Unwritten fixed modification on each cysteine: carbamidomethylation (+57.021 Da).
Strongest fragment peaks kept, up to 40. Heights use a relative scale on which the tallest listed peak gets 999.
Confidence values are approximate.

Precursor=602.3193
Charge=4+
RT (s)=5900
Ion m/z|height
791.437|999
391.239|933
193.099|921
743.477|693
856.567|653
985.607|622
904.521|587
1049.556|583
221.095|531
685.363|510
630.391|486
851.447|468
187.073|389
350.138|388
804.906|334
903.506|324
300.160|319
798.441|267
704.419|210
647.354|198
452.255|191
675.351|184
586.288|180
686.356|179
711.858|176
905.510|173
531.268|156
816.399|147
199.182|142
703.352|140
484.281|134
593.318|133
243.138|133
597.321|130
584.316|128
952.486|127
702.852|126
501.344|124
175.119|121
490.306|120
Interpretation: VGGKEDVIWELLNHAQEHFGK
ID confidence: good
Molecular formula: C109H164N30O32
Precursor mass error: +14.7 ppm
Bonds covered: 7 of 20
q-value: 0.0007
From protein: Serotransferrin (TF, Q29443)
Termini: one end was not made by the enzyme
Explained peaks: b6 at 586.288, b16 3+ at 597.321, y11 2+ at 647.354, b7 at 685.363, y12-H2O 2+ at 702.852, y12-NH3 2+ at 703.352, y12 2+ at 711.858, b8 at 798.441, y13 2+ at 804.906, y7 at 816.399

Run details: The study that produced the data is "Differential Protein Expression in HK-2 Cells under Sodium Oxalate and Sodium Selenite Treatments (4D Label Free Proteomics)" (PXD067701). Sample: Homo sapiens. Human proximal tubular HK-2 cells were exposed to sodium oxalate (with sodium selenite also studied) to investigate oxalate-induced injury and ferroptosis by label-free proteomics. These runs hold untreated HK-2 cells and sodium oxalate-treated cells, three replicates each. Sample details: strain: HK-2; material: cells. Digested with trypsin. Acquisition details: instrument Q Exactive, fragmentation HCD.